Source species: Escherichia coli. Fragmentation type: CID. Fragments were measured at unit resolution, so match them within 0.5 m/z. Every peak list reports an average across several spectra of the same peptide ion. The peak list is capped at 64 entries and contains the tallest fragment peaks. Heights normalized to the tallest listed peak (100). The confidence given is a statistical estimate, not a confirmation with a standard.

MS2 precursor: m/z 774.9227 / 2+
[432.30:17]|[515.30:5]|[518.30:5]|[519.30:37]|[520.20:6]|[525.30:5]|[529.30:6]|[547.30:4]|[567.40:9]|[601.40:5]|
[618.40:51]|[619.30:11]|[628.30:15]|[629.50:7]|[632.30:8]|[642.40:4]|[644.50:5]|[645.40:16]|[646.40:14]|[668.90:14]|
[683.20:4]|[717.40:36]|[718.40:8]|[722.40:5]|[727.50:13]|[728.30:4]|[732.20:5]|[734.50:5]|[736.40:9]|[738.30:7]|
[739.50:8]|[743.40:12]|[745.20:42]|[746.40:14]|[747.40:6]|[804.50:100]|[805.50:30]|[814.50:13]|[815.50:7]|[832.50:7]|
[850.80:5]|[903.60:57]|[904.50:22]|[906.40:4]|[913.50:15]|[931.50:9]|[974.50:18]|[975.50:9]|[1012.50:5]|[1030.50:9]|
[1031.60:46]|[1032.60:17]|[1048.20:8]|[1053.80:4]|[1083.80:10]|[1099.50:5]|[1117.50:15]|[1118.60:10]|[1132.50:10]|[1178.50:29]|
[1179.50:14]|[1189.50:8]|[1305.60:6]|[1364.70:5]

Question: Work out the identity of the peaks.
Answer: 432.30: y(4), 519.30: y(5) +S, 618.40: y(6) +V, 717.40: y(7) +V, 804.50: y(8) +S, 903.60: y(9) +V, 974.50: y(10) +A, 1031.60: y(11) +G, 1364.70: y(14) +GEF, 739.50: y(15)^2 +I, 518.30: b(5), 832.50: b(9), 931.50: b(10) +V, 1030.50: b(11) +V, 1117.50: b(12) +S, 601.40: y(6)-17, 645.40: y(13)-18^2, 628.30: b(7)-18, 814.50: b(9)-18, 913.50: b(10)-18, 1012.50: b(11)-18, 1099.50: b(12)-18, 547.30: a(6), 520.20: y(5)+i, 619.30: y(6)+i, 718.40: y(7)+i, 805.50: y(8)+i, 815.50: b(9)-18+i, 904.50: y(9)+i, 975.50: y(10)+i, 1032.60: y(11)+i, 1118.60: b(12)+i

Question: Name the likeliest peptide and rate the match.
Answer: AIGEFGAVSVVSGSIR - near certain, 99%

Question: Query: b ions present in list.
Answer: b5, b9, b10, b11 and b12.

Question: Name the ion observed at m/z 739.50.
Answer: The peak at m/z 739.50 belongs to y(15)^2, i.e. the last 15 residues (IGEFGAVSVVSGSIR), charge 2+.

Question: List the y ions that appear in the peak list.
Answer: y4, y5, y6, y7, y8, y9, y10, y11, y14 and y15.

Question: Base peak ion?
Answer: The ion at m/z 804.50 is y(8), corresponding to the last 8 residues (SVVSGSIR), charge 1+.